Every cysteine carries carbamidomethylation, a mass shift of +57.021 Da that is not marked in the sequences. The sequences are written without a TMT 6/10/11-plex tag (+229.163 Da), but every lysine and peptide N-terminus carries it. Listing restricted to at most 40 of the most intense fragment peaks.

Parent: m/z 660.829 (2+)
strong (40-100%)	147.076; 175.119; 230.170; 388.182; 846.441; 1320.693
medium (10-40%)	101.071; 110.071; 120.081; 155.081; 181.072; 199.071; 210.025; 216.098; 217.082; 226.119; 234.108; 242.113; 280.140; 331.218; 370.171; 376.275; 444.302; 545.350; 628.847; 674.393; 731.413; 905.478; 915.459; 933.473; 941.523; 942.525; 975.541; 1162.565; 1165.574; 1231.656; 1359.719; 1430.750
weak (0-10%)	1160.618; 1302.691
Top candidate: TLTEGDSPGSQ
Assignment confidence: 0.99
Not ruled out: none
Modifications: only the fixed ones
Chemical formula: C51[13C]4H90N13[15N]O23
Monoisotopic mass: 1319.6408 Da
Matched intensity: 58%
Bond coverage: 9 of 10
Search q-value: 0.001
Source protein: Transmembrane ascorbate-dependent reductase CYB561 (CYB561, P49447)
Position in protein: 241-251
Species: Homo sapiens
Assignments: 101.071 is immonium Q | 147.076 is y1 | 155.081 is internal PG | 216.098 is y2-H2O | 217.082 is y2-NH3 | 230.170 is whole tag | 234.108 is y2 | 242.113 is internal SPG | 331.218 is b1 | 370.171 is y4-H2O | 388.182 is y4 | 444.302 is b2 | 545.350 is b3 | 674.393 is b4 | 731.413 is b5 | 846.441 is b6 | 905.478 is a7 | 915.459 is b7-H2O | 933.473 is b7

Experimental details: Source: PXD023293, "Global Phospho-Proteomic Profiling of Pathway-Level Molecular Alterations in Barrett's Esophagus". The sample analysed here came from Homo sapiens. Recorded for this sample: material: esophageal biopsy; multiplexed: Barrett's esophagus, paired adjacent normal and non-Barrett's control biopsies. Proteolysis: trypsin. The instrument used was Q Exactive HF-X. Peaks come from MaxQuant's processed lists, in which most multiply charged fragments are given as 1+.